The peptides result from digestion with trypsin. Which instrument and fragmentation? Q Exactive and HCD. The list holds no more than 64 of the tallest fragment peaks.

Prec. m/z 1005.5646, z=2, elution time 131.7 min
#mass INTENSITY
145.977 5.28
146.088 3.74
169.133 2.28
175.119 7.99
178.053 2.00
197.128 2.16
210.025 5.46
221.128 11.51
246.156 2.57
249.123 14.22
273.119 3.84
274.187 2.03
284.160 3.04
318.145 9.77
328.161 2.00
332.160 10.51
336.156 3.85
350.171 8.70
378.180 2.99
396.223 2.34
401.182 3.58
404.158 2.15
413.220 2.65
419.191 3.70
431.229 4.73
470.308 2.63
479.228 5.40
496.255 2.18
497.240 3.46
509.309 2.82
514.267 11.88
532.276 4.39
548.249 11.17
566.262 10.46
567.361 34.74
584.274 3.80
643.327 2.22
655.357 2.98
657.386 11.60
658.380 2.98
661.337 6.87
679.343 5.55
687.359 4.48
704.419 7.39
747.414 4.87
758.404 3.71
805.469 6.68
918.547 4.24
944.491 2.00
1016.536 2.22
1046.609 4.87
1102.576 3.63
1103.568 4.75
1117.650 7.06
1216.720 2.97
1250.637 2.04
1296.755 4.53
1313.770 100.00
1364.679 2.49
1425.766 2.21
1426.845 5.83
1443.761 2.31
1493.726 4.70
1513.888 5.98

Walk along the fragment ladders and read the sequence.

Converting the precursor at m/z 1005.5646 (2+) to neutral mass gives 2009.115 Da.

The y-ion series, read from the C-terminus, with a start of 19.018 (water plus a proton):
y1 175.119: +156.101 = R
y2 274.187: +99.068 = V
y4 470.308: +196.121 = a mass that would fit P + V
y5 567.361: +97.053 = P
y6 704.419: +137.058 = H
y7 805.469: +101.050 = T
y8 918.547: +113.078 = L/I
y9 1046.609: +128.062 = Q
y10 1117.650: +71.041 = A
y11 1216.720: +99.070 = V
y12 1313.770: +97.050 = P
y13 1426.845: +113.075 = L/I
y14 1513.888: +87.043 = S
Mass difference, last y ion to MH+: 496.23 = a stretch that the mass alone does not identify

The b ladder begins at 1.007 (a proton) and is read from the N-terminus:
b2 249.123: +248.116 = a mass that would fit F + T
b3 350.171: +101.048 = T
b4 497.240: +147.069 = F
b5 584.274: +87.034 = S
b ion 1443.761: +859.487 = a stretch that the mass alone does not identify

Reading, N- to C-terminus: <248.116>TFSLPVAQLTHP<196.121>VR (unresolved stretches are given as masses). L is written for L/I.

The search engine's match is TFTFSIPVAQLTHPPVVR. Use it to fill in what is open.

248.116 = TF (calculated 248.116)
196.121 = PV (calculated 196.121)
Whole peptide: calculated 2009.110 Da, measured 2009.115.

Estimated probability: 0.99
Assigned peaks: {"y_12": 1313.770, "y_5": 567.361, "b_2": 249.123, "y_12^2": 657.386, "a_2": 221.128, "b_3-H2O": 332.160, "b_5-H2O": 566.262, "int TFS-H2O": 318.145, "b_3": 350.171, "y_1": 175.119, "y_6": 704.419, "y_10": 1117.650, "y_7": 805.469, "y_14": 1513.888, "y_13": 1426.845, "b_6-H2O": 679.343, "b_4-H2O": 479.228, "y_9": 1046.609, "y_12-NH3": 1296.755, "y_8": 918.547, "int TFS": 336.156, "b_5": 584.274, "b_4": 497.240, "y_11": 1216.720, "int PVAQL": 509.309, "y_4": 470.308, "int PVAQ": 396.223, "b_13": 1443.761, "int PV-CO": 169.133, "b_13-H2O": 1425.766, "int PV": 197.128, "y_2": 274.187}